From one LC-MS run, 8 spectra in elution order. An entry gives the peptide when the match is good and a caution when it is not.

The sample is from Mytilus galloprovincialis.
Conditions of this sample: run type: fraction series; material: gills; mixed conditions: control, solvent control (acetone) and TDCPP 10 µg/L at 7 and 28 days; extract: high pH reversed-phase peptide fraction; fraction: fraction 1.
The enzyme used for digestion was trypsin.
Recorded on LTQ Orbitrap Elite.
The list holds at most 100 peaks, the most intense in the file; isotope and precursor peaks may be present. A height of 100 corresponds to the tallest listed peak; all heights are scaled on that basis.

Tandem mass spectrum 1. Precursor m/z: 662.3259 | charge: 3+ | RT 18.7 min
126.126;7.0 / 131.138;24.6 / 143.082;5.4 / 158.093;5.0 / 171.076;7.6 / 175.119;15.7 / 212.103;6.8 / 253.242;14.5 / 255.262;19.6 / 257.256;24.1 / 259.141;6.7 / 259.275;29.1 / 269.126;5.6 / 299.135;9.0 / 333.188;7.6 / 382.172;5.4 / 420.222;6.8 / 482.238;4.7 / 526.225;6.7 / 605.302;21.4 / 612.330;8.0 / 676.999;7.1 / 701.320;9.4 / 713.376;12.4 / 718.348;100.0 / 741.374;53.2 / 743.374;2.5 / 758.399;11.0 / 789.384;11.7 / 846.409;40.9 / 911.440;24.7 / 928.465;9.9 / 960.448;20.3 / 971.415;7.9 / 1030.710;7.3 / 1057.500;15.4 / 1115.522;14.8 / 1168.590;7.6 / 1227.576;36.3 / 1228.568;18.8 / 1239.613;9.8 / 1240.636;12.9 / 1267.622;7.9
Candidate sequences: {"[+229.1629]-GERGEP[+15.9949]GPNGAP[+15.9949]GQSGTR": 0.75}
Peak assignments: 126.126 -> tag reporter, 131.138 -> tag reporter, 143.082 -> internal P[+15.9949]G-CO, 158.093 -> y1-NH3, 171.076 -> internal P[+15.9949]G, 175.119 -> y1, 212.103 -> internal PN, 259.141 -> y2-NH3, 269.126 -> internal GPN, 299.135 -> internal P[+15.9949]GQ, 333.188 -> y3, 382.172 -> internal P[+15.9949]GPN, 420.222 -> y4, 605.302 -> y6, 612.330 -> b4-NH3, 701.320 -> y7-NH3, 718.348 -> y7, 741.374 -> b5-NH3, 758.399 -> b5, 789.384 -> y8, 846.409 -> y9, 911.440 -> b7-NH3, 928.465 -> b7, 960.448 -> y10, 1057.500 -> y11, 1227.576 -> y13, 1267.622 -> b11

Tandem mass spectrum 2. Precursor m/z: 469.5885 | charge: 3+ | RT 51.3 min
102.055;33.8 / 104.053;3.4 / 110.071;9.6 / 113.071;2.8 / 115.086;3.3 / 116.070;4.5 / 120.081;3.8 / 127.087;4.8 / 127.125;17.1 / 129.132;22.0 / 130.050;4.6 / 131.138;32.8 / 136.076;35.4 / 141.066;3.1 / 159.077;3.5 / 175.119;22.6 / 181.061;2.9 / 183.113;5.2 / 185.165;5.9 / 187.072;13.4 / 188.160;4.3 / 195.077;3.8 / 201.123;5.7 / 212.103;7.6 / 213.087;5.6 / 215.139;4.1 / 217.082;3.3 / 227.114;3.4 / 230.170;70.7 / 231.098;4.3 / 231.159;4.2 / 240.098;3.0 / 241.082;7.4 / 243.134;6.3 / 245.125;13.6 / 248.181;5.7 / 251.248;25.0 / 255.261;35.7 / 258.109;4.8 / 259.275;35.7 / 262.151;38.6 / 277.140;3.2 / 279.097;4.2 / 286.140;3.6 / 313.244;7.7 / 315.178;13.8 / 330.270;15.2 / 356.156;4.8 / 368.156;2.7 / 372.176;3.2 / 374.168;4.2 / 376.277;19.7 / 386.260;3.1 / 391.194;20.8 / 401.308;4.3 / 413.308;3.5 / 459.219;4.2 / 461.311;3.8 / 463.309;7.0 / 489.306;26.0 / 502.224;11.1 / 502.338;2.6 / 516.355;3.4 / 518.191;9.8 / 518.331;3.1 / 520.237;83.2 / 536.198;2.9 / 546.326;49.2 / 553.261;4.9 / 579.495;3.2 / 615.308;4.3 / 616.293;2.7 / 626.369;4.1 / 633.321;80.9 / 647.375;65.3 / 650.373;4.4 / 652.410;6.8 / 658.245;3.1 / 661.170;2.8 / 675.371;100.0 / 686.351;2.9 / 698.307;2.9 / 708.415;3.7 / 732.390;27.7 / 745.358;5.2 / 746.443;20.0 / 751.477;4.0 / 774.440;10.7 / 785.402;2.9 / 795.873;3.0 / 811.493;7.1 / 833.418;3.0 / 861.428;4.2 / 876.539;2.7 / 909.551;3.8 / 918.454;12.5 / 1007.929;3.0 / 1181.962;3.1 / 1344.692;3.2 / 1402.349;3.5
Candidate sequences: {"K[+229.1629]MGEVIEESR": 0.99}
Formula: C56[13C]4H104N15[15N]O20S; Theoretical neutral mass: 1405.7438 Da; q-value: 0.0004
Peak assignments: 102.055 -> E immonium, 104.053 -> M immonium, 127.125 -> tag reporter, 129.132 -> tag reporter, 131.138 -> tag reporter, 159.077 -> internal GE-CO, 175.119 -> y1, 187.072 -> internal GE, 215.139 -> internal IE-CO, 217.082 -> internal ES, 230.170 -> whole tag, 243.134 -> internal IE, 245.125 -> y2-NH3, 262.151 -> y2, 286.140 -> internal GEV, 330.270 -> a1, 372.176 -> internal IEE, 374.168 -> y3-NH3, 391.194 -> y3, 461.311 -> a2, 489.306 -> b2, 502.224 -> y4-H2O, 518.331 -> a3, 520.237 -> y4, 546.326 -> b3, 615.308 -> y5-H2O, 616.293 -> y5-NH3, 633.321 -> y5, 647.375 -> a4, 675.371 -> b4, 732.390 -> y6, 746.443 -> a5, 774.440 -> b5, 861.428 -> y7, 918.454 -> y8

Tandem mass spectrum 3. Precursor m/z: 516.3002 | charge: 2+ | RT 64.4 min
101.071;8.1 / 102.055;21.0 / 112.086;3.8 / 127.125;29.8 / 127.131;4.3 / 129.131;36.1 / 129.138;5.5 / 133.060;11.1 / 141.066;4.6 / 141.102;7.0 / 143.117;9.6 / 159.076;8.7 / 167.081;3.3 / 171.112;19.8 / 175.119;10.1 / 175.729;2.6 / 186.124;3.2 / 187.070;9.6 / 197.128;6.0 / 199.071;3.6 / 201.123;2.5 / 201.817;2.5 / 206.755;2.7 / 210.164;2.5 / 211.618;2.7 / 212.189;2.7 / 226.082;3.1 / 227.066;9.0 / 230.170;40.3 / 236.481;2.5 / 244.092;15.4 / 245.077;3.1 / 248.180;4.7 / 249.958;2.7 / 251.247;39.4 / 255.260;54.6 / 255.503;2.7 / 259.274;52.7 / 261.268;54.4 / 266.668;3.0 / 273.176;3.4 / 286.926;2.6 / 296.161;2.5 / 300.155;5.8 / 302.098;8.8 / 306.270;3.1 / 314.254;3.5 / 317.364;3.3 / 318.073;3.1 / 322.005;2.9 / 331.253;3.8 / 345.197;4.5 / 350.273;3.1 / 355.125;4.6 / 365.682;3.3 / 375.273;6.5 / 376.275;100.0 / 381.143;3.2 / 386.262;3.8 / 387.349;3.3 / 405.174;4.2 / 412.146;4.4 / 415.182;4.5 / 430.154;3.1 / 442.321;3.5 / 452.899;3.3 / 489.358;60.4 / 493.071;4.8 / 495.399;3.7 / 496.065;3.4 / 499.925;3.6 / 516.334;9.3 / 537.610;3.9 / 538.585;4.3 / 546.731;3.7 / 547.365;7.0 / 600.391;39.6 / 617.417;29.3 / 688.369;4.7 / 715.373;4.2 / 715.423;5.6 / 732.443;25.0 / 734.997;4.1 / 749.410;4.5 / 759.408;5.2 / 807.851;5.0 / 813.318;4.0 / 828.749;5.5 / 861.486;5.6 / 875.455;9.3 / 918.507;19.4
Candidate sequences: {"LGEDQLK[+229.1629]": 0.99}
Formula: C42[13C]4H79N10[15N]O15; Theoretical neutral mass: 1030.5862 Da; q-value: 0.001
Peak assignments: 101.071 -> Q immonium, 102.055 -> E immonium, 127.125 -> tag reporter, 127.131 -> tag reporter, 129.131 -> tag reporter, 129.138 -> tag reporter, 143.117 -> a2, 171.112 -> b2, 230.170 -> whole tag, 300.155 -> b3, 302.098 -> internal GED, 376.275 -> y1, 415.182 -> b4, 430.154 -> internal GEDQ, 489.358 -> y2, 600.391 -> y3-NH3, 617.417 -> y3, 715.423 -> y4-NH3, 732.443 -> y4, 861.486 -> y5, 918.507 -> y6

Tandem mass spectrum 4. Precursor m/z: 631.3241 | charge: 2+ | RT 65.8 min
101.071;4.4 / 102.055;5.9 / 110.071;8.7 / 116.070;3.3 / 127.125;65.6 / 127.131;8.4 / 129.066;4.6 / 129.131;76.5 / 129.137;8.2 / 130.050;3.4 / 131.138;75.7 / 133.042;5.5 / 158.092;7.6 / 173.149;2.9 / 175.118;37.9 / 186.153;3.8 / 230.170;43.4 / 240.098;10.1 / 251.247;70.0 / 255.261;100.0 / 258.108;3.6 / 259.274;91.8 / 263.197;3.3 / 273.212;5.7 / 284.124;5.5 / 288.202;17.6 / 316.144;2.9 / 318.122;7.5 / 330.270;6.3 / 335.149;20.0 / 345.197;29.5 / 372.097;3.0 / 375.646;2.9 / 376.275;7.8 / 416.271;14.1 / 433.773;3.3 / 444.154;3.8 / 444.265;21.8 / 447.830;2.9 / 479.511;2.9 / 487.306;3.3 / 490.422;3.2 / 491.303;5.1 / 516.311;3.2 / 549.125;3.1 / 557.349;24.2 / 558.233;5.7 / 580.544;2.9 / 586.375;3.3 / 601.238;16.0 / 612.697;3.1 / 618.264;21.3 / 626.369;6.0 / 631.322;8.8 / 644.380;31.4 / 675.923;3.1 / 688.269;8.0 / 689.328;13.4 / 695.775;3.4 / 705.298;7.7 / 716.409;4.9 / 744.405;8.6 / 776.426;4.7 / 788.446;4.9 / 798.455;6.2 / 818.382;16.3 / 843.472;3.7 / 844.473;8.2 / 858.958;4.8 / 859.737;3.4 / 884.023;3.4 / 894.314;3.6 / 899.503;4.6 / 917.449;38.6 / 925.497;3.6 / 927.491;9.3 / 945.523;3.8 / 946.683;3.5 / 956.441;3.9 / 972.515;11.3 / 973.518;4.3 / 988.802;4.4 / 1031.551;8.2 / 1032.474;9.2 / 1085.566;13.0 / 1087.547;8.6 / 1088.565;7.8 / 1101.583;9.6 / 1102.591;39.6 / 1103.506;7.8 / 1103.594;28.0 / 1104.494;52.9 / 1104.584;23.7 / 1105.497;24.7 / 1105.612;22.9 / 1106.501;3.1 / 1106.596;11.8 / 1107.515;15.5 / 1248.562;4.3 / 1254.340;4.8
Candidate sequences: {"[+229.1629]-DVISPGEC[+57.0215]R": 0.99}
Formula: C49[13C]4H89N14[15N]O18S; Theoretical neutral mass: 1260.6335 Da; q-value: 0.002
Peak assignments: 102.055 -> E immonium, 127.125 -> tag reporter, 127.131 -> tag reporter, 129.131 -> tag reporter, 129.137 -> tag reporter, 131.138 -> tag reporter, 133.042 -> C(cam) immonium, 158.092 -> y1-NH3, 175.118 -> y1, 230.170 -> whole tag, 284.124 -> internal PGE, 318.122 -> y2-NH3, 335.149 -> y2, 345.197 -> b1, 416.271 -> a2, 444.154 -> internal PGEC[+57.0215], 444.265 -> b2, 557.349 -> b3, 601.238 -> y5-NH3, 618.264 -> y5, 626.369 -> b4-H2O, 631.322 -> prec(2+), 644.380 -> b4, 688.269 -> y6-NH3, 705.298 -> y6, 798.455 -> b6, 818.382 -> y7, 899.503 -> a7, 917.449 -> y8, 927.491 -> b7

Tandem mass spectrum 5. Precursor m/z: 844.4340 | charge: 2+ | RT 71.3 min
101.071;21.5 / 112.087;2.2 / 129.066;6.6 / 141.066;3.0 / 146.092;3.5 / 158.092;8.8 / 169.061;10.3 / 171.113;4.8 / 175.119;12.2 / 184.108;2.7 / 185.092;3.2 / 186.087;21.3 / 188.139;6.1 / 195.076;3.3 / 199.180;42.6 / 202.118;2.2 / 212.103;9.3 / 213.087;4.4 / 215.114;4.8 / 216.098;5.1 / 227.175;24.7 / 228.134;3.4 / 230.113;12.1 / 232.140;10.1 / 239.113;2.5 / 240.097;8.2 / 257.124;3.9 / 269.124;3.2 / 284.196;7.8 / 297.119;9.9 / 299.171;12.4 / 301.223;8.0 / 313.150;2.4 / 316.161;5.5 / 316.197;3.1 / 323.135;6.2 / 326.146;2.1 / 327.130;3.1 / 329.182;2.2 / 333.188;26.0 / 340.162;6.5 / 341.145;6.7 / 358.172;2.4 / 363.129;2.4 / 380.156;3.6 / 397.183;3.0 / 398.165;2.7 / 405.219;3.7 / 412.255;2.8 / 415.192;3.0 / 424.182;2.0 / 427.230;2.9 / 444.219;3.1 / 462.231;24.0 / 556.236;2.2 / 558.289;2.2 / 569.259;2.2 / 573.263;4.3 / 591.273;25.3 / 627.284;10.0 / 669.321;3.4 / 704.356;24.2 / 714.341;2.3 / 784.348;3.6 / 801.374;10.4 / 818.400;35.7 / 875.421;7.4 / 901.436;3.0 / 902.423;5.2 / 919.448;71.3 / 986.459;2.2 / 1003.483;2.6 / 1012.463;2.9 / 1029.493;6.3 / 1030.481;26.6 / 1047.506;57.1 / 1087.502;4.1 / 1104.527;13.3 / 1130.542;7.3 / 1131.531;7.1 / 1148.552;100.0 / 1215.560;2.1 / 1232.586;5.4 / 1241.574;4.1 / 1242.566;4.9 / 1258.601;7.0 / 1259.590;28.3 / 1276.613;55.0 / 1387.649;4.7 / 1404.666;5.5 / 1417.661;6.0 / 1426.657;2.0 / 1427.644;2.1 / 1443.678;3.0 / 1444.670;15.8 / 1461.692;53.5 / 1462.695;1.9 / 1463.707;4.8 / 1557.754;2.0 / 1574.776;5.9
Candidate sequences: {"ILGQQTQTNLEETGR": 0.99}
Formula: C69H118N22O27; Theoretical neutral mass: 1686.8537 Da; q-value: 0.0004
Peak assignments: 101.071 -> Q immonium, 112.087 -> R-NH3 immonium, 158.092 -> y1-NH3, 171.113 -> internal LG, 175.119 -> y1, 186.087 -> internal GQ, 199.180 -> a2, 202.118 -> internal QT-CO, 212.103 -> internal QT-H2O, 215.114 -> y2-NH3, 216.098 -> internal TN, 227.175 -> b2, 228.134 -> internal NL, 230.113 -> internal QT, 232.140 -> y2, 257.124 -> internal QQ, 284.196 -> b3, 299.171 -> internal LGQ, 316.161 -> y3-NH3, 329.182 -> internal TNL, 333.188 -> y3, 340.162 -> internal QQT-H2O, 358.172 -> internal QQT, 412.255 -> b4, 415.192 -> internal GQQT, 427.230 -> internal LGQQ, 444.219 -> y4-H2O, 462.231 -> y4, 573.263 -> y5-H2O, 591.273 -> y5, 704.356 -> y6, 801.374 -> y7-NH3, 818.400 -> y7, 901.436 -> y8-H2O, 902.423 -> y8-NH3, 919.448 -> y8, 1029.493 -> y9-H2O, 1030.481 -> y9-NH3, 1047.506 -> y9, 1130.542 -> y10-H2O, 1131.531 -> y10-NH3, 1148.552 -> y10, 1258.601 -> y11-H2O, 1259.590 -> y11-NH3, 1276.613 -> y11, 1387.649 -> y12-NH3, 1404.666 -> y12, 1443.678 -> y13-H2O, 1444.670 -> y13-NH3, 1461.692 -> y13, 1462.695 -> y13 M+1, 1557.754 -> y14-NH3, 1574.776 -> y14

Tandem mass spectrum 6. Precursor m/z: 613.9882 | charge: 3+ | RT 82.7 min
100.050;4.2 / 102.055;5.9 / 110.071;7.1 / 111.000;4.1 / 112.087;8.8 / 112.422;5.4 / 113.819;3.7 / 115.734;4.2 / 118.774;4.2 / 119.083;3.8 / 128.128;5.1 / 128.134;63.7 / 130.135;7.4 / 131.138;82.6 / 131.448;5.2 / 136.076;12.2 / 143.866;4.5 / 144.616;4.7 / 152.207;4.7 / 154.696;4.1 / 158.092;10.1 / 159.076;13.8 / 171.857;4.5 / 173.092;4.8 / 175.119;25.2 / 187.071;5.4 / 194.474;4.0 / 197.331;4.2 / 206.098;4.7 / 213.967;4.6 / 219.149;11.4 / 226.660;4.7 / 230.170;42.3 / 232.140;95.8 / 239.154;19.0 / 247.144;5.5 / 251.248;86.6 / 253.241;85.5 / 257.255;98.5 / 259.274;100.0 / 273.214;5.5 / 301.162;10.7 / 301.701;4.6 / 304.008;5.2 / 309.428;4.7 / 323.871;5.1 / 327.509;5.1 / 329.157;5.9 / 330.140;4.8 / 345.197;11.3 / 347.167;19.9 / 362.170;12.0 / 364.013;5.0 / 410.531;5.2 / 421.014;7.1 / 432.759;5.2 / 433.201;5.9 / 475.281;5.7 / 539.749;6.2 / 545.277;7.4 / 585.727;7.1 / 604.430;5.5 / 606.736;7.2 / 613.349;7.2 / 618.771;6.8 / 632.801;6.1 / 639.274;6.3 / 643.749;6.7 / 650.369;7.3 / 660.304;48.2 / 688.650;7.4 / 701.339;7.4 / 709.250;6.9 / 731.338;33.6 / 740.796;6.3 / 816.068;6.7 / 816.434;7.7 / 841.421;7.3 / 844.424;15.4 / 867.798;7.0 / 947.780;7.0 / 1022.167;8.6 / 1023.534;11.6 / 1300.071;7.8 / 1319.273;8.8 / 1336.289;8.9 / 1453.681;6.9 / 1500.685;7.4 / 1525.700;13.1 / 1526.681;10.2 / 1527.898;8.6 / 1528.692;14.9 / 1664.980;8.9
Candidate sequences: {"[+229.1629]-DAEDAIK[+229.1629]YEN[+0.9840]GR": 0.90}
Formula: C73[13C]8H128N18[15N]2O28; Theoretical neutral mass: 1838.9416 Da
Peak assignments: 102.055 -> E immonium, 112.087 -> R-NH3 immonium, 128.128 -> tag reporter, 128.134 -> tag reporter, 130.135 -> tag reporter, 131.138 -> tag reporter, 136.076 -> Y immonium, 158.092 -> y1-NH3, 175.119 -> y1, 230.170 -> whole tag, 232.140 -> y2, 329.157 -> y3-H2O, 330.140 -> y3-NH3, 345.197 -> b1, 347.167 -> y3, 545.277 -> b3, 639.274 -> y5, 650.369 -> internal K[+229.1629]YE, 660.304 -> b4, 731.338 -> b5, 816.434 -> a6, 844.424 -> b6

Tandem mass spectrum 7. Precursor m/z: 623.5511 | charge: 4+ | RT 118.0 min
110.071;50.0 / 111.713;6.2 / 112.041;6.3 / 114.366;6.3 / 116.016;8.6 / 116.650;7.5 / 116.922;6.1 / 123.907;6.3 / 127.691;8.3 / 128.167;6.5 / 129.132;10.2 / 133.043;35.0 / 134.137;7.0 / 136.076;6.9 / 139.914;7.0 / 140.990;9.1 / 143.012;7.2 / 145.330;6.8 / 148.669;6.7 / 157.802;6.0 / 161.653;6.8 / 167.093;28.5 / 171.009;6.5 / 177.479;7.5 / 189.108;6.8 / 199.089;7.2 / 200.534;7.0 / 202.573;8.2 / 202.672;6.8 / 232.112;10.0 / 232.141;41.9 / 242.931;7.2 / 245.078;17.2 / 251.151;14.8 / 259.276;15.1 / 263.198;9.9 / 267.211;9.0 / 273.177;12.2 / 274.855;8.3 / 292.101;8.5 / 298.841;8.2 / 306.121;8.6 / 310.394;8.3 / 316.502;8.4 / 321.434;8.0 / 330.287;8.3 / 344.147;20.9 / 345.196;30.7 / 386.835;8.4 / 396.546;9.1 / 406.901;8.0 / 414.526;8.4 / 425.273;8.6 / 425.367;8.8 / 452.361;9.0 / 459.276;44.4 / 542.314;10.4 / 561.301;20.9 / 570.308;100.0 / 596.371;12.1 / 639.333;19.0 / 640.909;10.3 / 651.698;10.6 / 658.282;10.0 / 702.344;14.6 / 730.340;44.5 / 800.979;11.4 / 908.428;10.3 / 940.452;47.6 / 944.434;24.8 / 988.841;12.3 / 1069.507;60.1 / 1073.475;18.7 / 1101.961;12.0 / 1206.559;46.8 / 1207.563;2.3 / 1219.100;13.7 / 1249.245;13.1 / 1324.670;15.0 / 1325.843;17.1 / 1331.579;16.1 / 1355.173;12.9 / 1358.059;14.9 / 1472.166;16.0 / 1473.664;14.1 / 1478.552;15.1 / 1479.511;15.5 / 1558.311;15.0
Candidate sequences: {"[+229.1629]-DPQC[+57.0215]VDEVLHEGQH[+57.0215]TIDGR": 0.70}
Peak assignments: 110.071 -> H immonium, 129.132 -> tag reporter, 133.043 -> C(cam) immonium, 232.141 -> y2, 344.147 -> internal VDE, 345.196 -> b1, 542.314 -> a3, 561.301 -> y5, 570.308 -> b3, 702.344 -> a4, 730.340 -> b4, 940.452 -> y8, 944.434 -> b6, 1069.507 -> y9, 1073.475 -> b7, 1206.559 -> y10, 1207.563 -> y10 M+1

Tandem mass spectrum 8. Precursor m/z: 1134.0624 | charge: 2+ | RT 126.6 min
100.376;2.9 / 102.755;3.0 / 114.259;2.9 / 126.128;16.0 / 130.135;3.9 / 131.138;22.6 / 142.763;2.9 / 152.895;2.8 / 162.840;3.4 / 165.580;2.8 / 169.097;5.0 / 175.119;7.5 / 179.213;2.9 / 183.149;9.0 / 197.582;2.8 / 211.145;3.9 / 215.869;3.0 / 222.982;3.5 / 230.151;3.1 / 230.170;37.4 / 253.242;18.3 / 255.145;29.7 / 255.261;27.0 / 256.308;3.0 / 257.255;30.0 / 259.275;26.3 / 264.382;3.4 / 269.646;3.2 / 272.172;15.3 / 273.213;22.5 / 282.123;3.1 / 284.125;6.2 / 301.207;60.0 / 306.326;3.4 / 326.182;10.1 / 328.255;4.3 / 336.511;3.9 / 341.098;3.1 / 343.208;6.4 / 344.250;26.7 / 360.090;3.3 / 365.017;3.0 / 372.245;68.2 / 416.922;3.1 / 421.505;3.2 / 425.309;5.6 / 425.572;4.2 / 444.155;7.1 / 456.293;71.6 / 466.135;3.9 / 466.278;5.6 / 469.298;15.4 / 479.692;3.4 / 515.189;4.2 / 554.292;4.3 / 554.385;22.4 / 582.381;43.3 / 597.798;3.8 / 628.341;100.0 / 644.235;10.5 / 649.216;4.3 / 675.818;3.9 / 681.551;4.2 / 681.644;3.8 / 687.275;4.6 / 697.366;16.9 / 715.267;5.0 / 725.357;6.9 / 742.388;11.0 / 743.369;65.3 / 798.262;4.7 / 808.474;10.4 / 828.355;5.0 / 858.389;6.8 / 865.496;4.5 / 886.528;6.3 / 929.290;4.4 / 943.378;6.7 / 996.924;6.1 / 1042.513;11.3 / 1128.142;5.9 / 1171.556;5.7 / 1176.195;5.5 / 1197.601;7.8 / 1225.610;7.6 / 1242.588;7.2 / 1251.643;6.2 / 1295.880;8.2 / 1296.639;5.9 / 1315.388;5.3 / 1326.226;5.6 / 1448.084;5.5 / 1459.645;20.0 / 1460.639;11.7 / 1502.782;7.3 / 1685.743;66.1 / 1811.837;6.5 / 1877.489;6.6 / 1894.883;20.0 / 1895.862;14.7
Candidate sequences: {"[+229.1629]-AAPLPEGC[+57.0215]AEAIDN[+0.9840]GDIAPR": 0.99}
Formula: C93[13C]4H156N25[15N]O34S; Theoretical neutral mass: 2266.1103 Da; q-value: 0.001
Peak assignments: 126.128 -> tag reporter, 130.135 -> tag reporter, 131.138 -> tag reporter, 169.097 -> internal AP, 175.119 -> y1, 183.149 -> internal PL-CO, 211.145 -> internal PL, 230.170 -> whole tag, 255.145 -> y2-NH3, 272.172 -> y2, 273.213 -> a1, 284.125 -> internal PEG, 301.207 -> b1, 326.182 -> y3-NH3, 343.208 -> y3, 344.250 -> a2, 372.245 -> b2, 444.155 -> internal PEGC[+57.0215], 456.293 -> y4, 469.298 -> b3, 515.189 -> internal PEGC[+57.0215]A, 554.292 -> y5-NH3, 554.385 -> a4, 582.381 -> b4, 628.341 -> y6, 644.235 -> internal PEGC[+57.0215]AE, 725.357 -> y7-H2O, 743.369 -> y7, 808.474 -> b6, 858.389 -> y8, 865.496 -> b7, 1042.513 -> y10, 1171.556 -> y11, 1225.610 -> b10, 1242.588 -> y12, 1296.639 -> b11, 1459.645 -> y14, 1460.639 -> y14 M+1, 1685.743 -> y16, 1811.837 -> b16, 1895.862 -> y18